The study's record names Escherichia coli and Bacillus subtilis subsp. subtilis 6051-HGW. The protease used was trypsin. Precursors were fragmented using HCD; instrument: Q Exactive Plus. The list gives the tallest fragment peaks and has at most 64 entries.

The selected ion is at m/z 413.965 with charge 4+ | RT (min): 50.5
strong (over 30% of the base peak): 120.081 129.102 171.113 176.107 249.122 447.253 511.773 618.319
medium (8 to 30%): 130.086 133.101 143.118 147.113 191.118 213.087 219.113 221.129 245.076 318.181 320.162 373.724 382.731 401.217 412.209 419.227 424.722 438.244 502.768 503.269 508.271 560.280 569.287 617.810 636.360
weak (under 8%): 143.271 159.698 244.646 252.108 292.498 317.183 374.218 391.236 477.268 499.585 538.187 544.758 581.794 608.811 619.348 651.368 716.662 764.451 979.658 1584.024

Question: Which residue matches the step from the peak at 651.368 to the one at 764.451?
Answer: A difference of 113.083 is observed; it matches leucine or isoleucine (L/I), residue mass 113.084.

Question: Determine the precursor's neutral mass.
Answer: 1651.831 Da, from (m/z − 1.00728) × 4.

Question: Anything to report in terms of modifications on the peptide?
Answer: No reportable modification.

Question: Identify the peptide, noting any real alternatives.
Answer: VAFTPDEEIGRGPHK [99%]

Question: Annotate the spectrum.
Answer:
120.081 F immonium
129.102 y1-18
130.086 y1-17
143.118 a2
147.113 y1
171.113 b2
191.118 y3^2+
213.087 int. PD
219.113 int. AF
221.129 int. FT-28
245.076 int. DE
249.122 int. FT
318.181 b3
320.162 int. AFT
374.218 y7-17^2+
382.731 y7^2+
391.236 a4
401.217 b4-18
412.209 y11^3+
419.227 b4
438.244 y4
447.253 y8^2+
502.768 y9-18^2+
503.269 y9-18^2+ iso1
511.773 y9^2+
560.280 y10-18^2+
569.287 y10^2+
608.811 y11-18^2+
617.810 y11^2+
651.368 y6
764.451 y7